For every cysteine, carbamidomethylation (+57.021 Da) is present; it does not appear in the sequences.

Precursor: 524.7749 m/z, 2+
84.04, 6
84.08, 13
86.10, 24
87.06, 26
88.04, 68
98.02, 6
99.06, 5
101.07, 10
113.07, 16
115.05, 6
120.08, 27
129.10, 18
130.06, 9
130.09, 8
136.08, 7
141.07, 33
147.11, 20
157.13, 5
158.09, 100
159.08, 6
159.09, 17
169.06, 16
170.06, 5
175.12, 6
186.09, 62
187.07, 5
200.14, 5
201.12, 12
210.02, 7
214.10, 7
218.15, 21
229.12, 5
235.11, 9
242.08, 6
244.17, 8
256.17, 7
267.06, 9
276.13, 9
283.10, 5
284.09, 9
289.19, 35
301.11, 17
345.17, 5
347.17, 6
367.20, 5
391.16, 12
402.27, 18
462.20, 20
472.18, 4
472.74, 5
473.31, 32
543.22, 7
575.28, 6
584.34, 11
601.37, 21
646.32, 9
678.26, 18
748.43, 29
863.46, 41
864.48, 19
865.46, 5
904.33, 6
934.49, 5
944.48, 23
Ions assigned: y(1) at 147.11; y(2) at 218.15; y(3) at 289.19; y(4) at 402.27; y(5) at 473.31; y(6) at 601.37; y(7) at 748.43; y(8) at 863.46; y(9) at 934.49; b(2) at 186.09; b(3) at 301.11; y(1)-H2O at 129.10; y(1)-NH3 at 130.09; y(2)-H2O at 200.14; y(2)-NH3 at 201.12; y(6)-NH3 at 584.34; b(2)-NH3 at 169.06; b(3)-H2O at 283.10; b(3)-NH3 at 284.09; a(1) at 87.06; a(2) at 158.09; internal AD-CO at 159.08; internal AD at 187.07; internal ALA at 256.17; internal FQ at 276.13; internal FQA at 347.17; internal DFQ at 391.16; internal ADFQ at 462.20; immonium Q-NH3 at 84.04; immonium K-NH3 at 84.08; immonium L/I at 86.10; immonium D at 88.04; immonium Q at 101.07; immonium F at 120.08
ID: NADFQALAAK
Confidence: 99%
Lower-ranked matches: none in contention
Modified residues: none; Elemental formula: C46H73N13O15; Error: +0.3 ppm; Matched intensity: 72%; Bond coverage: 9 of 9

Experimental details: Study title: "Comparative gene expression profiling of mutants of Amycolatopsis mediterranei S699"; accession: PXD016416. This one is from Amycolatopsis mediterranei S699. Recorded for this sample: material: cells. Proteolysis: trypsin. Run on Q Exactive.